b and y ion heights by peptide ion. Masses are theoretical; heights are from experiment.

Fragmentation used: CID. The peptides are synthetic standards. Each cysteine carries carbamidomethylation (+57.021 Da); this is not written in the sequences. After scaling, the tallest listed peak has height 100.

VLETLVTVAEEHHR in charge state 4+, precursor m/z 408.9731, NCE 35
175.119	1	y1
193.431	1	y4(3+)
213.160	6	b2
225.122	1	y3(2+)
260.125	1	y6(3+)
289.643	1	y4(2+)
293.147	4	y7(3+)
312.178	1	y2
326.830	27	y8(3+)
342.202	1	b3
354.165	3	y5(2+)
359.853	16	y9(3+)
389.683	21	y6(2+)
397.547	1	y10(3+)
431.230	1	y11(3+)
439.217	19	y7(2+)
443.250	3	b4
449.237	1	y3
474.244	3	y12(3+)
486.924	1	b13(3+)
489.741	100	y8(2+)
539.275	21	y9(2+)
556.334	26	b5
595.817	1	y10(2+)
655.403	7	b6
661.354	1	b12(2+)
707.322	1	y5
729.883	1	b13(2+)
756.450	1	b7
778.359	1	y6
855.519	1	b8

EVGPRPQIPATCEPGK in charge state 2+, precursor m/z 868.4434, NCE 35
286.140	1	b3
301.187	22	y3
383.193	1	b4
430.203	2	y8(2+)
430.230	2	y4
439.248	1	b8(2+)
523.293	1	b10(2+)
539.294	4	b5
590.260	4	y5
599.300	1	y11(2+)
636.346	1	b6
677.351	1	y12(2+)
691.308	6	y6
718.354	3	b13(2+)
725.877	3	y13(2+)
754.388	12	y14(2+)
762.345	2	y7
764.405	5	b7
766.880	2	b14(2+)
795.391	3	b15(2+)
803.922	38	y15(2+)
859.398	100	y8
877.489	19	b8
972.482	2	y9
974.542	1	b9
1045.579	9	b10
1100.541	1	y10
1146.627	8	b11
1197.593	8	y11
1306.657	9	b12
1353.694	1	y12
1435.700	65	b13
1450.747	1	y13
1507.769	1	y14
1532.753	1	b14
1589.774	2	b15
1606.837	1	y15

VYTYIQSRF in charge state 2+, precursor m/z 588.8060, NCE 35
166.086	1	y1
263.139	28	b2
269.143	2	y4(2+)
322.187	7	y2
364.187	20	b3
407.216	6	y6(2+)
409.219	32	y3
457.740	22	y7(2+)
506.267	93	b8(2+)
527.250	11	b4
537.278	46	y4
539.272	10	y8(2+)
640.334	20	b5
650.362	36	y5
768.393	14	b6
813.425	35	y6
855.425	3	b7
914.473	100	y7
1011.526	29	b8
1077.536	2	y8

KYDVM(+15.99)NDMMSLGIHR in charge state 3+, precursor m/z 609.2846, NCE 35
175.119	4	y1
204.100	1	b3(2+)
213.135	3	y3(2+)
292.166	2	b2
298.187	8	y5(2+)
312.178	12	y2
327.152	3	b5(2+)
341.703	14	y6(2+)
384.173	2	b6(2+)
407.193	9	b3
407.224	9	y7(2+)
425.262	11	y3
441.687	11	b7(2+)
482.283	63	y4
506.261	13	b4
507.207	13	b8(2+)
530.257	54	y9(2+)
595.367	43	y5
616.243	3	b10(2+)
653.296	3	b5
660.797	18	y11(2+)
672.785	3	b11(2+)
682.399	36	y6
701.296	7	b12(2+)
710.331	9	y12(2+)
757.838	8	b13(2+)
767.844	29	y13(2+)
813.440	24	y7
826.367	17	b14(2+)
849.376	100	y14(2+)
882.366	3	b7
944.480	1	y8
1013.407	11	b8
1059.507	10	y9
1144.447	3	b9
1231.479	3	b10
1344.563	1	b11
1401.585	1	b12
1514.669	1	b13

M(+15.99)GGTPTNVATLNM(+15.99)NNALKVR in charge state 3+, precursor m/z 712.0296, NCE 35
205.064	2	b2
258.187	1	y4(2+)
262.086	2	b3
274.187	1	y2
350.727	1	y6(2+)
363.133	10	b4
402.282	2	y3
460.186	1	b5
481.266	1	y8(2+)
515.366	1	y4
538.287	2	y9(2+)
561.234	2	b6
586.404	1	y5
594.830	2	y10(2+)
645.353	6	y11(2+)
675.277	6	b7
680.872	18	y12(2+)
700.446	54	y6
730.406	2	y13(2+)
774.345	2	b8
787.428	2	y14(2+)
814.489	1	y7
837.951	4	y15(2+)
845.382	1	b9
886.478	100	y16(2+)
937.002	12	y17(2+)
946.430	1	b10
961.525	1	y8
965.512	8	y18(2+)
980.485	2	b19(2+)
994.023	2	y19(2+)
1059.514	1	b11
1075.568	1	y9
1188.652	1	y10
1320.592	1	b13
1434.635	1	b14

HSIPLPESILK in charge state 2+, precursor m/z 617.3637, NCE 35
225.098	20	b2
260.197	2	y2
323.190	1	b6(2+)
338.182	18	b3
343.708	1	y6(2+)
373.281	1	y3
387.711	1	b7(2+)
400.250	1	y7(2+)
431.227	1	b8(2+)
435.235	1	b4
448.776	2	y8(2+)
460.313	6	y4
487.769	1	b9(2+)
505.318	1	y9(2+)
544.311	1	b10(2+)
548.319	4	b5
589.356	1	y5
645.372	1	b6
686.408	8	y6
774.414	3	b7
799.492	1	y7
861.446	1	b8
896.545	100	y8
974.531	4	b9
1009.629	24	y9
1087.615	4	b10
1096.661	14	y10

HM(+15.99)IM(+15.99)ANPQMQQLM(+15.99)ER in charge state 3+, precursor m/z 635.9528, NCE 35
226.102	14	y3(2+)
273.114	1	b4(2+)
285.102	2	b2
304.162	9	y2
308.633	2	b5(2+)
346.673	3	y5(2+)
365.654	5	b6(2+)
398.186	3	b3
410.703	7	y6(2+)
414.181	6	b7(2+)
451.197	31	y3
476.223	19	y7(2+)
478.210	21	b8(2+)
540.252	1	y8(2+)
543.730	88	b9(2+)
545.221	18	b4
564.281	38	y4
588.779	89	y9(2+)
607.759	36	b10(2+)
616.258	10	b5
645.800	2	y10(2+)
671.789	46	b11(2+)
681.319	2	y11(2+)
692.340	34	y5
728.331	50	b12(2+)
730.301	100	b6
754.836	1	y12(2+)
801.848	26	b13(2+)
811.378	2	y13(2+)
820.398	40	y6
827.354	1	b7
866.370	11	b14(2+)
884.896	2	y14(2+)
951.439	34	y7
955.412	15	b8
1079.497	2	y8
1086.453	7	b9
1176.550	4	y9
1214.511	2	b10
1342.570	1	b11
1361.630	1	y11
1455.654	1	b12

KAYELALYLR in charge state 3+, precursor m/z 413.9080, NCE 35
175.119	7	y1
182.105	1	b3(2+)
200.139	1	b2
226.137	11	y3(2+)
282.679	65	y4(2+)
288.203	21	y2
303.168	7	b5(2+)
318.197	25	y5(2+)
338.687	70	b6(2+)
374.739	2	y6(2+)
395.229	100	b7(2+)
439.261	1	y7(2+)
451.266	91	y3
476.761	15	b8(2+)
492.245	14	b4
533.303	6	b9(2+)
556.311	4	y9(2+)
564.350	75	y4
605.329	38	b5
635.388	9	y5
676.366	67	b6
748.472	1	y6
789.451	9	b7
952.514	1	b8

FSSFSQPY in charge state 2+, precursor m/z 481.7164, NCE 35
182.081	3	y1
235.108	7	b2
279.134	100	y2
322.140	1	b3
407.193	8	y3
469.208	26	b4
494.225	15	y4
556.240	6	b5
641.293	1	y5
684.299	42	b6
728.325	1	y6
781.352	4	b7
815.357	1	y7

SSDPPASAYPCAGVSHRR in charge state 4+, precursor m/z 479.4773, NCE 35
156.765	2	y3(3+)
166.114	1	y2(2+)
175.071	13	b2
175.119	13	y1
185.775	1	y4(3+)
261.484	1	y7(3+)
278.159	3	y4(2+)
290.098	8	b3
314.828	2	y8(3+)
327.693	1	y5(2+)
331.220	1	y2
347.179	100	y9(3+)
356.204	2	y6(2+)
387.151	15	b4
391.723	4	y7(2+)
401.533	32	y10(3+)
425.212	17	y11(3+)
454.223	28	y12(3+)
468.279	7	y3
484.204	3	b5
510.253	3	y14(3+)
542.604	33	y15(3+)
555.241	12	b6
555.311	12	y4
580.930	67	b17(3+)
580.946	67	y16(3+)
601.796	67	y10(2+)
637.315	19	y11(2+)
642.273	6	b7
654.379	1	y5
680.831	21	y12(2+)
711.401	2	y6
713.310	96	b8
716.349	5	y13(2+)
764.875	1	y14(2+)
813.402	1	y15(2+)
876.373	12	b9
914.431	1	y17(2+)

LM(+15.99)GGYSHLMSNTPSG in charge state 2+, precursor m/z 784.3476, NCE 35
260.124	39	y3
261.127	8	b2
318.148	1	b3
361.172	16	y4
375.170	1	b4
438.208	3	b8(2+)
472.219	1	y9(2+)
475.215	3	y5
538.233	4	b5
547.244	2	b10(2+)
562.247	16	y6
597.266	8	y11(2+)
604.265	3	b11(2+)
625.265	6	b6
654.288	8	y13(2+)
654.789	8	b12(2+)
693.287	11	y7
703.316	12	b13(2+)
727.806	5	y14(2+)
746.832	56	b14(2+)
762.324	20	b7
806.371	4	y8
875.408	11	b8
943.430	7	y9
1006.448	46	b9
1030.462	7	y10
1093.480	9	b10
1193.526	3	y11
1207.523	30	b11
1250.547	1	y12
1307.568	15	y13
1308.571	100	b12